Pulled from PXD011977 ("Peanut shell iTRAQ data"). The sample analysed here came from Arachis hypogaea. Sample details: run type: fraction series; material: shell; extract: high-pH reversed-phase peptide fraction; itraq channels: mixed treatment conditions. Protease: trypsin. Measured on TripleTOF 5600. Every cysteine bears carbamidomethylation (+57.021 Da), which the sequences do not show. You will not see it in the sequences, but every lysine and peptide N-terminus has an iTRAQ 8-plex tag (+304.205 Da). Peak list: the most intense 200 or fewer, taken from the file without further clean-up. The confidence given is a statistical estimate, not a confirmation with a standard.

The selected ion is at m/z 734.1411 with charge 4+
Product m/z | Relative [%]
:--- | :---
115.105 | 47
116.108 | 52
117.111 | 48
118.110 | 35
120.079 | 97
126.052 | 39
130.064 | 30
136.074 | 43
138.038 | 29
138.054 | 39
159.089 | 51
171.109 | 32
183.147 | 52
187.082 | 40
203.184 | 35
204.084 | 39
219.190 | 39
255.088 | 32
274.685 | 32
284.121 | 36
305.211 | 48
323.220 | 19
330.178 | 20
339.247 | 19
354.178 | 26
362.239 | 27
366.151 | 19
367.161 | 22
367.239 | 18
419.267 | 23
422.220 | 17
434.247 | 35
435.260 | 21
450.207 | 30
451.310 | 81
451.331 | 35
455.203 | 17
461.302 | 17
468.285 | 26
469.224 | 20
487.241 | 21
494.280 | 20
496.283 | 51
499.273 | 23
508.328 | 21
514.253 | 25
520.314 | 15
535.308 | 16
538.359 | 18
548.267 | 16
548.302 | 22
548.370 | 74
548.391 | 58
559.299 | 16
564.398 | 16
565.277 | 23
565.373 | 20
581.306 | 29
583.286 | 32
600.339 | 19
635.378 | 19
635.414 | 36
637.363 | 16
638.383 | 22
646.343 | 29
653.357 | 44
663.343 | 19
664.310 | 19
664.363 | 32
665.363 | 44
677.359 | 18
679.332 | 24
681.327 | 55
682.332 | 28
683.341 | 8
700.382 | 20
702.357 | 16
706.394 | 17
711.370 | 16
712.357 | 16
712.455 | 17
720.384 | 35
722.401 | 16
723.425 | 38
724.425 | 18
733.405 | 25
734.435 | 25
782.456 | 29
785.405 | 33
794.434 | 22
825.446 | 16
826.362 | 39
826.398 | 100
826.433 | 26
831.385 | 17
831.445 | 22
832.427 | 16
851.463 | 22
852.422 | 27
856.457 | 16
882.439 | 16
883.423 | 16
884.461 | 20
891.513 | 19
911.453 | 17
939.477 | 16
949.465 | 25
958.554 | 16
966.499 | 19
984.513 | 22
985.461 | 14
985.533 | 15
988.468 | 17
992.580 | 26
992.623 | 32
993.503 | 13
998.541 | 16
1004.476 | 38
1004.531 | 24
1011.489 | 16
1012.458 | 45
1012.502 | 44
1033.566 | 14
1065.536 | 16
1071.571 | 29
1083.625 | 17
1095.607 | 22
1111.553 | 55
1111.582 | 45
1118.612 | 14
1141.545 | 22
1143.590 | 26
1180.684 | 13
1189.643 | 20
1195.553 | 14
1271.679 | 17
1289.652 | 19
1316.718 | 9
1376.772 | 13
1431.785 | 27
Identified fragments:
ion	m/z
y1 +K	451.31
y2 +P	548.37
y2²⁺	274.69
y3 +S	635.41
y4 +F	782.46
y6 +PL	992.62
y8 +GM	1180.68
y9²⁺ +F	664.36
b1 +E	434.25
b2 +N	548.30
b3 +Y	711.37
b4 +D	826.40
b5 +W	1012.46
b6 +V	1111.55
y10-NH3²⁺	720.38
immonium Y	136.07
immonium W	159.09
intact tag	305.21
reporter ion	115.11
reporter ion	116.11
reporter ion	117.11
reporter ion	118.11
Top candidate: ENYDWVPLGVEFGMPLFSPK (0.99)
Modifications: only the fixed ones
Formula: C125[13C]14H205N29[15N]2O36S
Precursor error: +2.0 ppm
Explained intensity: 25%
Backbone bonds with an ion: 13 of 19
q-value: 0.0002
Measured neutral mass: 2932.535 Da
Stretches of unproven order: P7-E11, G13-M14, P15-L16